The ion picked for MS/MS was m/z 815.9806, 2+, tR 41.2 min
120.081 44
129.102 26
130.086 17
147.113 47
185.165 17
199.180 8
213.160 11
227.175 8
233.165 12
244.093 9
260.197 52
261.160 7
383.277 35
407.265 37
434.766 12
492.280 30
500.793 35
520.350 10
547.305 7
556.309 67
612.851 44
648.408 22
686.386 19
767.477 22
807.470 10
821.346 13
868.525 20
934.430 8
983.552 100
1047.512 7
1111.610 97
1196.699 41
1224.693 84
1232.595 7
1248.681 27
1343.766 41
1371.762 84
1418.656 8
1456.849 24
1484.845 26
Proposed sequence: ILRPSSLTDQLFIK [0.99]
Mods: none
Molecular formula: C75H127N19O21
Matched intensity: 91%
Bond coverage: 9 of 13
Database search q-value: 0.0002
Stretches of unproven order: P4-L7
Annotation:
983.552: b9
1111.610: b10
1371.762: b12
1224.693: b11
556.309: b10 2+
260.197: y2
147.113: y1
612.851: b11 2+
120.081: imm(F)
1343.766: a12
1196.699: a11
407.265: y3
383.277: b3
492.280: b9 2+
1248.681: y11
1484.845: b13
129.102: y1-H2O
1456.849: a13
648.408: y5
767.477: b7
868.525: b8
686.386: b12 2+
130.086: y1-NH3
233.165: int LF-CO
434.766: b8 2+
807.470: parent-NH3 2+
520.350: y4
244.093: int DQ
199.180: a2
227.175: b2
547.305: b10-H2O 2+
261.160: int LF

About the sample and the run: The biological material was derived from Prevotella intermedia ATCC 25611 = DSM 20706. Sample conditions: strain: ATCC 25611. Peptides were generated by digestion with trypsin. Acquisition details: instrument Orbitrap Fusion Lumos, fragmentation HCD.